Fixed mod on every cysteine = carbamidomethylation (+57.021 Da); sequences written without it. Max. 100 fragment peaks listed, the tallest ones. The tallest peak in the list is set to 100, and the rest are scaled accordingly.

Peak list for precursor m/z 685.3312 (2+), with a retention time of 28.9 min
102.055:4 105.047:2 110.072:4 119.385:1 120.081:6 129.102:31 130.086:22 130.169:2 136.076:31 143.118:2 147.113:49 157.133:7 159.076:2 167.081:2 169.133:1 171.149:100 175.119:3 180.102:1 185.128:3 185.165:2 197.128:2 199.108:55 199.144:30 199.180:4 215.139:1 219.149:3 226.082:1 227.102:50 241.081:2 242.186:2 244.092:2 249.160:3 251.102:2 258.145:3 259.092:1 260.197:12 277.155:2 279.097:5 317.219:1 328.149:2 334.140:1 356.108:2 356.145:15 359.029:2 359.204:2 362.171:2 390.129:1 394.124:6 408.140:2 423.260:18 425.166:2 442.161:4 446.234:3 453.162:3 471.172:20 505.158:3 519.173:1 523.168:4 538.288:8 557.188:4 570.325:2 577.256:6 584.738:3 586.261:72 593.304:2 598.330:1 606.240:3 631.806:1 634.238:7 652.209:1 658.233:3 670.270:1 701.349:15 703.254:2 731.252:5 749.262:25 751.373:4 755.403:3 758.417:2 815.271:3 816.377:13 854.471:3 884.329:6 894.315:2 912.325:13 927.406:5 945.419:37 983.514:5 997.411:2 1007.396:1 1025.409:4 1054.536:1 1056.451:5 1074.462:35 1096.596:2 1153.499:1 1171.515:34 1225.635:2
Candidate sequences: {"VVPEEDYDYIK": 0.99}
Modified residues: none; Matched intensity: 83%; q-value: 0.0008; Precursor neutral mass: 1368.648 Da
Interpreted peaks: 147.113 y1; 260.197 y2; 423.260 y3; 538.288 y4; 701.349 y5; 816.377 y6; 945.419 y7; 1074.462 y8; 1171.515 y9; 586.261 y9^2; 199.144 b2; 129.102 y1-H2O; 130.086 y1-NH3; 242.186 y2-H2O; 927.406 y7-H2O; 1056.451 y8-H2O; 1153.499 y9-H2O; 577.256 y9-H2O^2; 171.149 a2; 169.133 int VP-CO; 197.128 int VP; 199.108 int PE-CO; 227.102 int PE; 241.081 int EE-H2O; 249.160 int YI-CO; 251.102 int DY-CO; 259.092 int EE; 277.155 int YI; 279.097 int DY; 356.145 int PEE; 390.129 int EDY-H2O; 394.124 int DYD; 408.140 int EDY; 442.161 int YDY; 471.172 int PEED; 523.168 int EDYD; 557.188 int DYDY; 634.238 int PEEDY; 749.262 int PEEDYD; 102.055 imm(E); 136.076 imm(Y)

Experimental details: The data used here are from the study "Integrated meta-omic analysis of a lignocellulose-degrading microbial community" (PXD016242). Sample conditions: organism: SEM1b microbial consortium (Ruminiclostridium thermocellum, Coprothermobacter proteolyticus, Methanothermobacter thermautotrophicus and others); material: cells from culture; medium: spruce cellulose medium; time: 23 h. Digestion protease: trypsin. Instrument: Q Exactive; fragmentation: HCD.